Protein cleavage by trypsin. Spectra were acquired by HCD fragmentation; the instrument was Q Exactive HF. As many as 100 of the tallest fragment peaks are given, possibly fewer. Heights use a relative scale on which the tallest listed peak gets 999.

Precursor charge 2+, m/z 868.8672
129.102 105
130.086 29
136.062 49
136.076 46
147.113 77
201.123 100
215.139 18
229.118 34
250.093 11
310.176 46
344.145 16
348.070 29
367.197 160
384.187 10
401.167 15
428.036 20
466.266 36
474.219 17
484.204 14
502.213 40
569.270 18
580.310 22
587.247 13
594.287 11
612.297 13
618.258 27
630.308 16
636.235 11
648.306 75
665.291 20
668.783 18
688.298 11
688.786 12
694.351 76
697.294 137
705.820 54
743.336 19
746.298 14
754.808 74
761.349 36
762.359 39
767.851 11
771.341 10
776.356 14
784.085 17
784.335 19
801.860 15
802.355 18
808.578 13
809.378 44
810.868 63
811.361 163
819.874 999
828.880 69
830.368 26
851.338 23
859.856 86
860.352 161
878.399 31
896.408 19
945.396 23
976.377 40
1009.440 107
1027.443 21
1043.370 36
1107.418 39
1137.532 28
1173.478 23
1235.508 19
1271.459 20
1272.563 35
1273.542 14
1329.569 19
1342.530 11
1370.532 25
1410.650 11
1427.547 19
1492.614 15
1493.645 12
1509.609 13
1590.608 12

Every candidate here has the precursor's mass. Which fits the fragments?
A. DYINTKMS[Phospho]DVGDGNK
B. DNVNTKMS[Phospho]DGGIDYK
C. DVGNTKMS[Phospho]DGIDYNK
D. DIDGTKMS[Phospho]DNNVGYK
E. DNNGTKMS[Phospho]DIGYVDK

Option D, DIDGTKMS[Phospho]DNNVGYK. Matched ions (b and y): 3 for A, 6 for B, 3 for C, 26 for D and 6 for E.

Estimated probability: 99%
Explained peaks: y1-H2O at 129.102; y1-NH3 at 130.086; imm. Y at 136.076; y1 at 147.113; a2 at 201.123; b2 at 229.118; y2 at 310.176; b3 at 344.145; y3 at 367.197; b4 at 401.167; y4 at 466.266; a5 at 474.219; b5-H2O at 484.204; b5 at 502.213; y10-H3PO4^2+ at 569.270; y5 at 580.310; b11-H3PO4^2+ at 587.247; b6-H2O at 612.297; y10^2+ at 618.258; b6 at 630.308; b11^2+ at 636.235; y12-H3PO4^2+ at 648.306; b13-H3PO4^2+ at 665.291; y11^2+ at 668.783; y12-NH3^2+ at 688.786; y6 at 694.351; y12^2+ at 697.294; y13-H3PO4^2+ at 705.820; b7-H2O at 743.336; y13-NH3^2+ at 746.298; y13^2+ at 754.808; b7 at 761.349; y14-H3PO4^2+ at 762.359; y7 at 809.378; prec-H3PO4^2+ at 819.874; b8-H3PO4 at 830.368; prec-H2O^2+ at 859.856; prec-NH3^2+ at 860.352; y8-H3PO4 at 878.399; b9-H3PO4 at 945.396; y8 at 976.377; y9-H3PO4 at 1009.440; b9 at 1043.370; y9 at 1107.418; y10-H3PO4 at 1137.532; b11-H3PO4 at 1173.478; y10 at 1235.508; b11 at 1271.459; b13-H3PO4 at 1329.569; a12 at 1342.530; b12 at 1370.532; b13 at 1427.547; b14 at 1590.608